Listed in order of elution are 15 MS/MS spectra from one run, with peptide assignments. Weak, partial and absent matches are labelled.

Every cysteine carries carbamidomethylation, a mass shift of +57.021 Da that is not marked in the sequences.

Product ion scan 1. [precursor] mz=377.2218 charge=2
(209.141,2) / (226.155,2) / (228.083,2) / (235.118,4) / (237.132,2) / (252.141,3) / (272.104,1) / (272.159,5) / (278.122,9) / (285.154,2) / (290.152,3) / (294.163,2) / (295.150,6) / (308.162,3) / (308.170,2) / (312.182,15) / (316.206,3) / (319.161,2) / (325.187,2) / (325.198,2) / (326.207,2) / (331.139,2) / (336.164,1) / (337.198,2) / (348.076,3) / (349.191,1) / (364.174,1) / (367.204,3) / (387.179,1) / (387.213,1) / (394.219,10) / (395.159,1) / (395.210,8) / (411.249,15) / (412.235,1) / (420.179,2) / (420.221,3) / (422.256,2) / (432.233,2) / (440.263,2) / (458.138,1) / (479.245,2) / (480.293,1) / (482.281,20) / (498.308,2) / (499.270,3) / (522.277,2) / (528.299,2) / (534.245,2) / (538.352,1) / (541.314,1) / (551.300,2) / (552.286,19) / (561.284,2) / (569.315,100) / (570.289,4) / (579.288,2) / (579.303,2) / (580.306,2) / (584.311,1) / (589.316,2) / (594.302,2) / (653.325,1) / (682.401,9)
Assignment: ALSAVHR
Estimated confidence: 0.99
Chemical formula: C32H56N12O9
Mass error: -0.4 ppm
Intensity explained: 64%
Source protein: DNA helicase RecQ (CCNA_03578, A0A0H3CDG4)
Peak assignments:
| m/z | ion |
|---|---|
| 312.182 | y2 |
| 411.249 | y3 |
| 482.281 | y4 |
| 569.315 | y5 |
| 682.401 | y6 |
| 272.159 | b3 |
| 295.150 | y2-NH3 |
| 394.219 | y3-NH3 |
| 551.300 | y5-H2O |
| 552.286 | y5-NH3 |
| 325.187 | b4-H2O |
| 308.170 | int(AVH) |

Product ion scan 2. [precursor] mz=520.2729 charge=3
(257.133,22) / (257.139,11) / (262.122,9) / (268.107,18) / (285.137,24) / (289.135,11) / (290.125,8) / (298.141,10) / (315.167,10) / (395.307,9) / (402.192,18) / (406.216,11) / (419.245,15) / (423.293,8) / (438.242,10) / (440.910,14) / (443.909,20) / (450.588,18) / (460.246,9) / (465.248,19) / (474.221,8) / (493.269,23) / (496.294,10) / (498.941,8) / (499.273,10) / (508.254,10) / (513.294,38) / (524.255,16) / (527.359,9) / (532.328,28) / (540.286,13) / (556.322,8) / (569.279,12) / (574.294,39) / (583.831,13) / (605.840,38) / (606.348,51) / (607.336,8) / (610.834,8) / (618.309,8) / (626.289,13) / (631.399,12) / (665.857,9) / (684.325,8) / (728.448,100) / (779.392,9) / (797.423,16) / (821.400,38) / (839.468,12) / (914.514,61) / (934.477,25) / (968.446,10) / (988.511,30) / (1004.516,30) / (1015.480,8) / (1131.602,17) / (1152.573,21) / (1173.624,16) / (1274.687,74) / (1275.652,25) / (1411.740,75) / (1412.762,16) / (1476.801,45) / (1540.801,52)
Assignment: FHTERPEALAM(ox)LK
Estimated confidence: 0.90
Chemical formula: C69H111N19O20S
Mass error: -0.3 ppm
Intensity explained: 18%
Source protein: Tryptophan 2,3-dioxygenase (kynA, Q9A4E8)
Peak assignments:
| m/z | ion |
|---|---|
| 1173.624 | y10 |
| 1274.687 | y11 |
| 1411.740 | y12 |
| 285.137 | b2 |
| 968.446 | b8 |
| 1152.573 | b10 |
| 257.139 | a2 |
| 498.941 | parent-CH4SO+++ |
| 499.273 | parent-CH4SO+++ isotope |

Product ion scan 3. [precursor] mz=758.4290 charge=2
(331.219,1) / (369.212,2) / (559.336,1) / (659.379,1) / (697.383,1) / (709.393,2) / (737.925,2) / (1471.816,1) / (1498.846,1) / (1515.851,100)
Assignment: VTSVVTGALEVERR
Estimated confidence: 0.60
Peak assignments:
| m/z | ion |
|---|---|
| 331.219 | y2 |
| 559.336 | y4 |
| 369.212 | b4-H2O |
| 697.383 | b8-H2O |
| 1515.851 | parent |

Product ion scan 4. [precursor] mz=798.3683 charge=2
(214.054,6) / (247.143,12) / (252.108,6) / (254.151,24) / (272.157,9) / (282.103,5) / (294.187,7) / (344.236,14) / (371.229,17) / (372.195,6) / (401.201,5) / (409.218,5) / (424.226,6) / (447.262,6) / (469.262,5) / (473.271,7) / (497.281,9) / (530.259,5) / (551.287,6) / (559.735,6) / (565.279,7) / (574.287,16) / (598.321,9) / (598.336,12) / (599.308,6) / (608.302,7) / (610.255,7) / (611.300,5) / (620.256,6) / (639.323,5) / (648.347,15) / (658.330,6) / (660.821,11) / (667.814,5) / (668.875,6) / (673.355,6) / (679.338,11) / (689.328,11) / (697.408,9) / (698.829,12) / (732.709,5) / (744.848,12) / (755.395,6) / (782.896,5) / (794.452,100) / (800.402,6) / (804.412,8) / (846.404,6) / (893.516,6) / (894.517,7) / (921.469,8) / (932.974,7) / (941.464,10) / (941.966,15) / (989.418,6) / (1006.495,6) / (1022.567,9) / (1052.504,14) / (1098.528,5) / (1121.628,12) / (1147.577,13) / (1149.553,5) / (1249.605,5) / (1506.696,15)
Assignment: AEM(ox)TPEELAAQDFK
Estimated confidence: 0.90
Chemical formula: C68H106N16O26S
Mass error: +2.2 ppm
Intensity explained: 14%
Source protein: Membrane alanine aminopeptidase (CCNA_01202, A0A0H3C5Y0)
Peak assignments:
| m/z | ion |
|---|---|
| 608.302 | y5 |
| 679.338 | y6 |
| 921.469 | y8 |
| 1147.577 | y10 |
| 574.287 | y10++ |
| 565.279 | y10-H2O++ |
| 689.328 | y12-H2O++ |
| 1506.696 | y13-H2O |

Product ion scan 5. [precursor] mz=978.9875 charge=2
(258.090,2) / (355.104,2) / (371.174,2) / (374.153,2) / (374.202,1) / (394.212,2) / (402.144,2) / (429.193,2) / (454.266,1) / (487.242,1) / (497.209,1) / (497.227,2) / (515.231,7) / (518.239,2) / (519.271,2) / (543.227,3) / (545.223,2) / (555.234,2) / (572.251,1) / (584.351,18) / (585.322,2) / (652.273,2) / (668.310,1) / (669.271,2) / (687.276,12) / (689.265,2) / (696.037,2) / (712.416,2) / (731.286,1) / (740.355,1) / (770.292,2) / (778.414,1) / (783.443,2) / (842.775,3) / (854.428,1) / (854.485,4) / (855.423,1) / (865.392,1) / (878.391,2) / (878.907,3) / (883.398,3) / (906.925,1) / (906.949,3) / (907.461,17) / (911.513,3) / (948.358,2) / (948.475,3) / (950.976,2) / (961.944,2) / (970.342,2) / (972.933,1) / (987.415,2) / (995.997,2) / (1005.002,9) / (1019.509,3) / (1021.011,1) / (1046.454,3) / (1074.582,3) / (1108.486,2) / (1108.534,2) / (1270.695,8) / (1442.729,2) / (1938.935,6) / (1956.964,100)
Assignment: GSPCLGDPVYGAAQPAAAVR
Estimated confidence: 0.99
Chemical formula: C84H133N25O27S
Mass error: +4.1 ppm
Intensity explained: 64%
Source protein: Pseudouridine synthase (CCNA_00485, A0A0H3C4T0)
Peak assignments:
| m/z | ion |
|---|---|
| 584.351 | y6 |
| 712.416 | y7 |
| 783.443 | y8 |
| 854.485 | y9 |
| 911.513 | y10 |
| 1074.582 | y11 |
| 1270.695 | y13 |
| 1442.729 | y15 |
| 778.414 | y16++ |
| 906.949 | y18++ |
| 402.144 | b4 |
| 515.231 | b5 |
| 572.251 | b6 |
| 687.276 | b7 |
| 883.398 | b9 |
| 1046.454 | b10 |
| 497.209 | b5-H2O |
| 669.271 | b7-H2O |
| 865.392 | b9-H2O |
| 1956.964 | parent |
| 371.174 | int(PCL) |
| 543.227 | int(PCLGD) |

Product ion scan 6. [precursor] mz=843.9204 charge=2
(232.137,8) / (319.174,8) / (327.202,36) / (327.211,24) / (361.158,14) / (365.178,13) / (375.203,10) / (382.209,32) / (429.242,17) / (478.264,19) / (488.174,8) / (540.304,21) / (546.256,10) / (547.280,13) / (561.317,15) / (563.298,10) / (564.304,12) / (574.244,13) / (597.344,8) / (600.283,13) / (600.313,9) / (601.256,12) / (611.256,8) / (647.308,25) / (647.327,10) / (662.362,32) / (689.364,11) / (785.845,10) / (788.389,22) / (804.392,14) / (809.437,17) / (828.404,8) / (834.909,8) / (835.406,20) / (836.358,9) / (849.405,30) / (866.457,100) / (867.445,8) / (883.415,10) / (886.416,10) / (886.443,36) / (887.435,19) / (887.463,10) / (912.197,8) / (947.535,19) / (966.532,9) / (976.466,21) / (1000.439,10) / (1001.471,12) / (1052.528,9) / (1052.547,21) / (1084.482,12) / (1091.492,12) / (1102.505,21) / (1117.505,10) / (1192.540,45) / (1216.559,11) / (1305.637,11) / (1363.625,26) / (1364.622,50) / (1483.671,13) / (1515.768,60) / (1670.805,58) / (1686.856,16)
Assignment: GNPLLTDSELTNAEGR
Estimated confidence: 0.99
Chemical formula: C69H115N21O28
Mass error: +2.5 ppm
Intensity explained: 26%
Source protein: TonB-dependent receptor (CCNA_00170, A0A0H3C649)
Peak assignments:
| m/z | ion |
|---|---|
| 232.137 | y2 |
| 546.256 | y5 |
| 647.308 | y6 |
| 976.466 | y9 |
| 1091.492 | y10 |
| 1192.540 | y11 |
| 1305.637 | y12 |
| 1515.768 | y14 |
| 382.209 | b4 |
| 365.178 | b4-NH3 |
| 478.264 | b5-NH3 |
| 834.909 | parent-H2O++ |
| 835.406 | parent-NH3++ |
| 540.304 | int(PLLTD) |

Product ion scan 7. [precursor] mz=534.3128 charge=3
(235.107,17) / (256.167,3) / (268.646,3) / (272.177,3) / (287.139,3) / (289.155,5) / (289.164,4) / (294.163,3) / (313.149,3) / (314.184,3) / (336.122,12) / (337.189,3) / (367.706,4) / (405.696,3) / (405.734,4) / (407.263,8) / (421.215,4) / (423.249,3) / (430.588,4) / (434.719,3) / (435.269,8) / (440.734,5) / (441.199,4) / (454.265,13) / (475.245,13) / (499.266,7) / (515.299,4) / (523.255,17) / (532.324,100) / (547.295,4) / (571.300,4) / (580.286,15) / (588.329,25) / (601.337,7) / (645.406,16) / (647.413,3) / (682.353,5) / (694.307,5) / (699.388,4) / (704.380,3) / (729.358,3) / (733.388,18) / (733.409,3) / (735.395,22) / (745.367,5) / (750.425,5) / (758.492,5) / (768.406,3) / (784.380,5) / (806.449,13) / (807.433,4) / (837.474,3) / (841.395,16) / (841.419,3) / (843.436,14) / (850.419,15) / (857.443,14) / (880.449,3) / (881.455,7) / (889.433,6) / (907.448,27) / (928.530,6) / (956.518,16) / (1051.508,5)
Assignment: VKGQGQTSGIIPFIR
Estimated confidence: 0.90
Chemical formula: C72H121N21O20
Mass error: +4.3 ppm
Intensity explained: 31%
Source protein: Ribonucleoside-diphosphate reductase (CCNA_03607, A0A0H3CC10)
Peak assignments:
| m/z | ion |
|---|---|
| 435.269 | y3 |
| 532.324 | y4 |
| 645.406 | y5 |
| 758.492 | y6 |
| 699.388 | b7 |
| 843.436 | b9 |
| 956.518 | b10 |
| 515.299 | y4-NH3 |
| 682.353 | b7-NH3 |
| 768.406 | b8-H2O |
| 314.184 | int(KGQ) |

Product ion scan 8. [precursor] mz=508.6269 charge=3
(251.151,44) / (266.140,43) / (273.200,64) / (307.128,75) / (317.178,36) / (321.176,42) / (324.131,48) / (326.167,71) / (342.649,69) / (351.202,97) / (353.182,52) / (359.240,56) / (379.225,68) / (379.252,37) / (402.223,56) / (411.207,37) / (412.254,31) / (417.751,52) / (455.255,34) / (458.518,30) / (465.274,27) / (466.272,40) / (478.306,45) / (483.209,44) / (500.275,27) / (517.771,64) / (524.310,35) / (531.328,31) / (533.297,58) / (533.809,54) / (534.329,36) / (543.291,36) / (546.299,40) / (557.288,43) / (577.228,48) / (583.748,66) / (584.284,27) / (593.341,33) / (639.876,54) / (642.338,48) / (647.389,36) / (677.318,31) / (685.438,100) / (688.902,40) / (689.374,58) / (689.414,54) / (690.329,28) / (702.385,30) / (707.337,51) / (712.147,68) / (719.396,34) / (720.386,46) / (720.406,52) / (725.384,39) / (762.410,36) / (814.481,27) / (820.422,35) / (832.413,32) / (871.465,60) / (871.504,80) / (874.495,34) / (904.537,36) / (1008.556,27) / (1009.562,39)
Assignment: FVVLGHGEGGLVALR
Estimated confidence: 0.90
Chemical formula: C70H114N20O18
Mass error: -2.0 ppm
Intensity explained: 13%
Source protein: Lysophospholipase L2 (CCNA_01808, A0A0H3C897)
Peak assignments:
| m/z | ion |
|---|---|
| 359.240 | y3 |
| 685.438 | y7 |
| 814.481 | y8 |
| 871.504 | y9 |
| 1008.556 | y10 |
| 533.297 | y11++ |
| 688.902 | y14++ |

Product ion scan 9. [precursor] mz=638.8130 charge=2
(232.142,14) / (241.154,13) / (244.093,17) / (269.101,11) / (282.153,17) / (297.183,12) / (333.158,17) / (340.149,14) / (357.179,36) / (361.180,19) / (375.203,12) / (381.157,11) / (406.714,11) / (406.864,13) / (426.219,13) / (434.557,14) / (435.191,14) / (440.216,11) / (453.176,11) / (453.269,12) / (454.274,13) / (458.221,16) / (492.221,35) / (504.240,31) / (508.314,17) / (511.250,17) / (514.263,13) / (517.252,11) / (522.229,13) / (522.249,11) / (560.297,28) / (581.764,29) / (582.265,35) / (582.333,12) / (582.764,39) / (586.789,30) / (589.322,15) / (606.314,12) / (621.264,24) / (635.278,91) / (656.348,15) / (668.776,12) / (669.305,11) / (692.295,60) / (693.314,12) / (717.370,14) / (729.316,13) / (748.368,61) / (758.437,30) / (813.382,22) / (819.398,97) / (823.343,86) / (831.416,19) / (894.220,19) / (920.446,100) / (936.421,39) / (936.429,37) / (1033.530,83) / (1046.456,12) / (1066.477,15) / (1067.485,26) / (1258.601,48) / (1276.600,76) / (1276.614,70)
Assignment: NELTAIMEEAR
Estimated confidence: 0.99
Chemical formula: C52H89N15O20S
Mass error: -1.1 ppm
Intensity explained: 37%
Source protein: TetR-family transcriptional regulator (CCNA_02745, A0A0H3CBC7)
Peak assignments:
| m/z | ion |
|---|---|
| 375.203 | y3 |
| 504.240 | y4 |
| 635.278 | y5 |
| 748.368 | y6 |
| 819.398 | y7 |
| 920.446 | y8 |
| 1033.530 | y9 |
| 244.093 | b2 |
| 357.179 | b3 |
| 458.221 | b4 |
| 340.149 | b3-NH3 |
| 440.216 | b4-H2O |
| 511.250 | b5-H2O |
| 1276.614 | parent |
Apparently also in the isolation window: LPELMAEAMDR, charge 2, m/z 638.31; its peaks: b4 453.269, y4 492.221, y5 621.264, y7 823.343, y8 936.429

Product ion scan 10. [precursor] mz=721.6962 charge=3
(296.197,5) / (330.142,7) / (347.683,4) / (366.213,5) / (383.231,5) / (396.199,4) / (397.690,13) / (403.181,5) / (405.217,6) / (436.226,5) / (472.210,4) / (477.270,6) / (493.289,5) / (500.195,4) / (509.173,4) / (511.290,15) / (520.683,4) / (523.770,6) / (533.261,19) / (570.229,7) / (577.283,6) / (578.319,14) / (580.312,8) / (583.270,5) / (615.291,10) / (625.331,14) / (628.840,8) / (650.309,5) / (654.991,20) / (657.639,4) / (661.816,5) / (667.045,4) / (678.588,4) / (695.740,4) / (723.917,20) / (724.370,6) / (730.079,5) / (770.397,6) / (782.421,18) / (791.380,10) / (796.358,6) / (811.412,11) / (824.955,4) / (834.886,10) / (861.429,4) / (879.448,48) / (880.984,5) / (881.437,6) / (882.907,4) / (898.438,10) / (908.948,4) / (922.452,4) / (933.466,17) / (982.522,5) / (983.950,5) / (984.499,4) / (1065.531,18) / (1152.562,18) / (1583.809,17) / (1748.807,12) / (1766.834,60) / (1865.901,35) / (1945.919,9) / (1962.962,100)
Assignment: SLPVVSQNWSWSDVTSDKK
Estimated confidence: 0.90
Chemical formula: C96H147N25O32
Mass error: +1.1 ppm
Intensity explained: 59%
Source protein: peptidylprolyl isomerase (CCNA_01654, A0A0H3C747)
Peak assignments:
| m/z | ion |
|---|---|
| 477.270 | y4 |
| 578.319 | y5 |
| 879.448 | y8 |
| 1065.531 | y9 |
| 533.261 | y9++ |
| 1152.562 | y10 |
| 1766.834 | y15 |
| 1865.901 | y16 |
| 933.466 | y16++ |
| 1962.962 | y17 |
| 654.991 | y17+++ |
| 861.429 | y8-H2O |
| 1748.807 | y15-H2O |
| 1945.919 | y17-NH3 |
| 296.197 | int(PVV) |
| 330.142 | int(SQN) |
| 383.231 | int(PVVS) |
| 511.290 | int(PVVSQ) |
| 625.331 | int(PVVSQN) |

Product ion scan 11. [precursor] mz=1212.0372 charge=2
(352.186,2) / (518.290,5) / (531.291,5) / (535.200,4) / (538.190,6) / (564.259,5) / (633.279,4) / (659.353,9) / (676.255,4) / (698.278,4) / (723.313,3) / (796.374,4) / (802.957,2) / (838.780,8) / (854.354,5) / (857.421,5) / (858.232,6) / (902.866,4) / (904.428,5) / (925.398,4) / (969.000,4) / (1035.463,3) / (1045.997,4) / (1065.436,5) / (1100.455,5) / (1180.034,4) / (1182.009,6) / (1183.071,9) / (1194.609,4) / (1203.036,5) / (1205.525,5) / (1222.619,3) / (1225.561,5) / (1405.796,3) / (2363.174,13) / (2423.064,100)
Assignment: AVADFEYEFQM(ox)TAMNQQLDR
Estimated confidence: 0.85
Chemical formula: C104H155N27O36S2
Mass error: +1.2 ppm
Intensity explained: 52%
Source protein: Phosphopantetheine adenylyltransferase (coaD, B8GVE7)
Peak assignments:
| m/z | ion |
|---|---|
| 531.291 | y4 |
| 659.353 | y5 |
| 904.428 | y7 |
| 633.279 | b6 |
| 925.398 | b8 |
| 1205.525 | y10-H2O |
| 1180.034 | parent-CH4SO++ |
| 1203.036 | parent-H2O++ |
| 2423.064 | parent |

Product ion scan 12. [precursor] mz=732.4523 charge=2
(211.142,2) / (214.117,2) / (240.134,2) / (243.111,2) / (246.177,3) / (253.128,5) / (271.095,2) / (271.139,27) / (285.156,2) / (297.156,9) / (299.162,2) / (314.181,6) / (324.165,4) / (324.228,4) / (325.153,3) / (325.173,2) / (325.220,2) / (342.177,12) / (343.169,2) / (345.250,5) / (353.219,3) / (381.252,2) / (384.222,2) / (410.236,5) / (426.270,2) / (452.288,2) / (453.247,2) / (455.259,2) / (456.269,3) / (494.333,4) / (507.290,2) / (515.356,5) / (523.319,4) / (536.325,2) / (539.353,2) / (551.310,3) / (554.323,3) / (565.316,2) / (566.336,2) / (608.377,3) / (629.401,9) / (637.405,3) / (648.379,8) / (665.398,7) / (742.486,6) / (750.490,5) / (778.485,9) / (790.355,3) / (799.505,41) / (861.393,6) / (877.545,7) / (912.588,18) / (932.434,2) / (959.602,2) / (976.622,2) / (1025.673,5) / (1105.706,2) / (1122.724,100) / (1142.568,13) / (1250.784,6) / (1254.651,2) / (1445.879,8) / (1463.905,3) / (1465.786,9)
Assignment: VNGAPLLGLNGIVVK
Estimated confidence: 0.99
Chemical formula: C67H118N18O18
Mass error: +2.0 ppm
Intensity explained: 68%
Source protein: Phosphate acyltransferase (plsX, Q9A8I5)
Peak assignments:
| m/z | ion |
|---|---|
| 345.250 | y3 |
| 515.356 | y5 |
| 629.401 | y6 |
| 742.486 | y7 |
| 799.505 | y8 |
| 912.588 | y9 |
| 1025.673 | y10 |
| 1122.724 | y11 |
| 1250.784 | y13 |
| 214.117 | b2 |
| 271.139 | b3 |
| 342.177 | b4 |
| 665.398 | b7 |
| 1105.706 | y11-NH3 |
| 253.128 | b3-H2O |
| 324.165 | b4-H2O |
| 325.153 | b4-NH3 |
| 648.379 | b7-NH3 |
| 314.181 | a4 |
| 637.405 | a7 |
| 1463.905 | parent |
| 243.111 | int(NGA) |
| 285.156 | int(GLN) |
| 381.252 | int(PLLG) |
| 384.222 | int(NGIV) |
| 494.333 | int(PLLGL) |
| 608.377 | int(PLLGLN) |
Apparently also in the isolation window: LPLPLAAGYTYMR, charge 2, m/z 733.40; its peaks: b3 324.228, y6 790.355, y7 861.393, y8 932.434, y10 1142.568

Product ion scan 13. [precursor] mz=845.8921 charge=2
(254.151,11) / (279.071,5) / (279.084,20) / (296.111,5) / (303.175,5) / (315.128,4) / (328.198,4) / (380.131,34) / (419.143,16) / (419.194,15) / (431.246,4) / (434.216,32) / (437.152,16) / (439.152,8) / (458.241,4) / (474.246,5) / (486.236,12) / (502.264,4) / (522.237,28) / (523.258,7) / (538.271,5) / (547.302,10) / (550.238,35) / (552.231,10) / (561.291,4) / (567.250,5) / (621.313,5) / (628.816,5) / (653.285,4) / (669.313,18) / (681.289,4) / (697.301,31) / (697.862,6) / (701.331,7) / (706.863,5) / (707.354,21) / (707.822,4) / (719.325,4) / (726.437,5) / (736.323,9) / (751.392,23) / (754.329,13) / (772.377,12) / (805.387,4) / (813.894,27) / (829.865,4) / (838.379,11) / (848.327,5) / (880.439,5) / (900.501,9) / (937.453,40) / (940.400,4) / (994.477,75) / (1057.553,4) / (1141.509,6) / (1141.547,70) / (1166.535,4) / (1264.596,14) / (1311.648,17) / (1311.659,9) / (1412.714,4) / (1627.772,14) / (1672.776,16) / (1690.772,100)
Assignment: M(ox)MTGLFGGEGFIMQR
Estimated confidence: 0.85
Next best: MM(ox)TGLFGGEGFIMQR, 0.10
Chemical formula: C73H115N19O21S3
Mass error: +1.1 ppm
Intensity explained: 69%
Source protein: AIM24 family protein (CCNA_01172, A0A0H3C5S8)
Peak assignments (best match):
| m/z | ion |
|---|---|
| 303.175 | y2 |
| 434.216 | y3 |
| 547.302 | y4 |
| 751.392 | y6 |
| 880.439 | y7 |
| 937.453 | y8 |
| 994.477 | y9 |
| 1141.547 | y10 |
| 1311.648 | y12 |
| 1412.714 | y13 |
| 706.863 | y13++ |
| 772.377 | y14++ |
| 279.084 | b2 |
| 380.131 | b3 |
| 437.152 | b4 |
| 550.238 | b5 |
| 697.301 | b6 |
| 754.329 | b7 |
| 940.400 | b9 |
| 419.143 | b4-H2O |
| 486.236 | b5-CH4SO |
| 736.323 | b7-H2O |
| 669.313 | a6 |
| 813.894 | parent-CH4SO++ |
| 1690.772 | parent |

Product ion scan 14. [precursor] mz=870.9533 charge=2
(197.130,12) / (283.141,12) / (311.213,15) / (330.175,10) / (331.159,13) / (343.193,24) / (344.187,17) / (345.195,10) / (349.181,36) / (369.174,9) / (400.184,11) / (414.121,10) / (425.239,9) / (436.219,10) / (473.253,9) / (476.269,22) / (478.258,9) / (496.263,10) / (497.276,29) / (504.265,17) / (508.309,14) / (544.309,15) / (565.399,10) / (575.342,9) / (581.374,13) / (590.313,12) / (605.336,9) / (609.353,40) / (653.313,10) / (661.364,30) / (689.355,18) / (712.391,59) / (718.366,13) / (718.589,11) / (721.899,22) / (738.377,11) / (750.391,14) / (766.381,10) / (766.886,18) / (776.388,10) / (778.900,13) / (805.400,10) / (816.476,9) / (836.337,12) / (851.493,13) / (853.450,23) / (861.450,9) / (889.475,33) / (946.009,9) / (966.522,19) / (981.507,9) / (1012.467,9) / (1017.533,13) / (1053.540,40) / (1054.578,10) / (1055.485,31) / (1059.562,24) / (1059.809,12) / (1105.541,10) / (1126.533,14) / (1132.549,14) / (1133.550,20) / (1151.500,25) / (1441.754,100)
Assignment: EGLPVLDQLDGAAISSR
Estimated confidence: 0.90
Chemical formula: C74H125N21O27
Mass error: -7.7 ppm
Intensity explained: 31%
Source protein: TonB-dependent outer membrane receptor (CCNA_02106, A0A0H3C874)
Peak assignments:
| m/z | ion |
|---|---|
| 349.181 | y3 |
| 661.364 | y7 |
| 776.388 | y8 |
| 889.475 | y9 |
| 1017.533 | y10 |
| 1132.549 | y11 |
| 1441.754 | y14 |
| 609.353 | b6 |
| 712.391 | y14-H2O++ |
| 478.258 | b5-H2O |
| 425.239 | int(PVLD) |

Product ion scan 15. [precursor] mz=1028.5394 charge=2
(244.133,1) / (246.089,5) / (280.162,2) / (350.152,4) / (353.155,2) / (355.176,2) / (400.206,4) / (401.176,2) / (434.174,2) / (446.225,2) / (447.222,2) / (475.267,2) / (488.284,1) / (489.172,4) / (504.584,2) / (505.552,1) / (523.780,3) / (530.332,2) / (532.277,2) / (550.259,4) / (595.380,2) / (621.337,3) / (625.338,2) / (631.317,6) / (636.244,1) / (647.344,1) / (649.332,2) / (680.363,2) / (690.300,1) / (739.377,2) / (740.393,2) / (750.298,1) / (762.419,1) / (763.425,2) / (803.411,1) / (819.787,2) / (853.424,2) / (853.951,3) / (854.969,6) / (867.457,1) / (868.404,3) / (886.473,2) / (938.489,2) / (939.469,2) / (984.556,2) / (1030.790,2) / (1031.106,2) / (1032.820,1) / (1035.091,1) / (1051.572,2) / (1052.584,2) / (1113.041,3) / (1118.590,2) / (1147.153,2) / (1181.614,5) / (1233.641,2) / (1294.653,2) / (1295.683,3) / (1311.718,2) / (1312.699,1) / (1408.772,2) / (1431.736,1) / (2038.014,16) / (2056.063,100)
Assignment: WYLSVINEIAQNHDVVR
Estimated confidence: 0.90
Chemical formula: C93H142N26O27
Mass error: +5.1 ppm
Intensity explained: 55%
Source protein: Nucleotidyltransferase family protein (CCNA_01210, A0A0H3C7D9)
Peak assignments:
| m/z | ion |
|---|---|
| 488.284 | y4 |
| 625.338 | y5 |
| 739.377 | y6 |
| 867.457 | y7 |
| 938.489 | y8 |
| 1051.572 | y9 |
| 1294.653 | y11 |
| 853.951 | y15++ |
| 350.152 | b2 |
| 550.259 | b4 |
| 649.332 | b5 |
| 762.419 | b6 |
| 1118.590 | b9 |
| 1431.736 | b12 |
| 631.317 | b5-H2O |
| 621.337 | a5 |
| 2056.063 | parent |
| 1052.584 | y9 isotope |

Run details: The sample derives from Caulobacter vibrioides NA1000. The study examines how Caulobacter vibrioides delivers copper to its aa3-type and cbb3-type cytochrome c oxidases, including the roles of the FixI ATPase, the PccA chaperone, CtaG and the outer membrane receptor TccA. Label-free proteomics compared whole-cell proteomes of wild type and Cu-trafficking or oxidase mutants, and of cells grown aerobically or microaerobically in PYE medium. Sample conditions: strain: NA1000; material: whole cells. Digestion enzyme: trypsin. Mass spectrometer used: timsTOF Pro.